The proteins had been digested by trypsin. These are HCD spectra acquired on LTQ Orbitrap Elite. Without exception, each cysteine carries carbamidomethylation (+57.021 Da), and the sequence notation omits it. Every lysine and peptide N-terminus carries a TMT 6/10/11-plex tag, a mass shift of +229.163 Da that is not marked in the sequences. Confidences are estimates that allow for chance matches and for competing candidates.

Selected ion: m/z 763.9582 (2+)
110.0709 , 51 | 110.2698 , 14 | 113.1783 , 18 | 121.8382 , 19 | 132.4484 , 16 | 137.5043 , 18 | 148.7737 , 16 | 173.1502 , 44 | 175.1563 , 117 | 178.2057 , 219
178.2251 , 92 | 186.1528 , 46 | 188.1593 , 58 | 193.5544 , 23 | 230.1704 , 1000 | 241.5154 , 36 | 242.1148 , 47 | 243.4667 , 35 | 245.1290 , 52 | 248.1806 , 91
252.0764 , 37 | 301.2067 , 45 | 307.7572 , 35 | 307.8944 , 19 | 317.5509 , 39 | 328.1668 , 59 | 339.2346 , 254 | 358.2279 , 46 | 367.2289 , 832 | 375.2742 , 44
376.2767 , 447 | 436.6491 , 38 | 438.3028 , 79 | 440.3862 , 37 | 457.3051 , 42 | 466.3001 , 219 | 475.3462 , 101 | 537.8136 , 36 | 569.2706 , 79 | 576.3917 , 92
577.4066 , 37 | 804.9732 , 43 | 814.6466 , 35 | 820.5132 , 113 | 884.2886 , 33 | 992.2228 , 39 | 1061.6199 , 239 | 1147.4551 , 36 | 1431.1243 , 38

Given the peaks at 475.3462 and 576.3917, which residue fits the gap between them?
With a residue mass of 101.0477, threonine (T) matches the gap of 101.0455.

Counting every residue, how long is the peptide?
Number of residues: 10.

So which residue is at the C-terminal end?
Lysine (K)

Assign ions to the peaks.
ion	m/z
imm(H)	110.0709
intact tag	230.1704
int PGS	242.1148
int PF	245.1290
a1	339.2346
b1	367.2289
y1	376.2767
a2	438.3028
b2	466.3001
y2	475.3462
y3	576.3917
y5	820.5132
y8	1061.6199

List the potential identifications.
HVPGSPFTVK
Confidence: 0.99